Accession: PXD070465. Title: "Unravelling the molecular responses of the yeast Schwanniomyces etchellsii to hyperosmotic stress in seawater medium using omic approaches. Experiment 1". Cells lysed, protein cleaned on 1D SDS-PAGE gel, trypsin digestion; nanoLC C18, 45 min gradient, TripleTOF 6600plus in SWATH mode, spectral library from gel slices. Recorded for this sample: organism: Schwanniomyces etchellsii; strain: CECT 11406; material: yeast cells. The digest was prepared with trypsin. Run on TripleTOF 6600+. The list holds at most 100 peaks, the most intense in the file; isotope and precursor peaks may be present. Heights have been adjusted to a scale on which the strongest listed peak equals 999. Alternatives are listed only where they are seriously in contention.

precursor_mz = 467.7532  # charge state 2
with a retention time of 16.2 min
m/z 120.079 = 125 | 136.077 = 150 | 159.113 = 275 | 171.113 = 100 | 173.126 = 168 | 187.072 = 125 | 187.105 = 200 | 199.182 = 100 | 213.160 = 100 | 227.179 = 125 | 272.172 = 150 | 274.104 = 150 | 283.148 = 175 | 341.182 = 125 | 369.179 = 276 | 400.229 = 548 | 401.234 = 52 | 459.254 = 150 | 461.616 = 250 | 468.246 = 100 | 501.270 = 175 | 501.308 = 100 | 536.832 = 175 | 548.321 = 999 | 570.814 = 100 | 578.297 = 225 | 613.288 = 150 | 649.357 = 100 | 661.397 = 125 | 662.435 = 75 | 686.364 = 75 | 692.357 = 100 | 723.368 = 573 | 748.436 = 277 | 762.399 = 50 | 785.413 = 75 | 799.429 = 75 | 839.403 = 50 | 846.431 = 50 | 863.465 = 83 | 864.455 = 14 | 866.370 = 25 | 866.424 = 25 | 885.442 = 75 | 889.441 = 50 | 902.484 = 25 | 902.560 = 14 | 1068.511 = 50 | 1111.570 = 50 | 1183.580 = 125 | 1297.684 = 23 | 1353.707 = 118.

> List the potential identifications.
ADSIYIPR [confident, 98%]

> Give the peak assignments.
548.321 [y4]; 748.436 [y6]; 369.179 [b4-H2O]; 136.077 [immonium Y]; 272.172 [y2]; 274.104 [b3]; 187.072 [b2]; 863.465 [y7]; 846.431 [y7-NH3]

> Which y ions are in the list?
y2, y4, y6 and y7.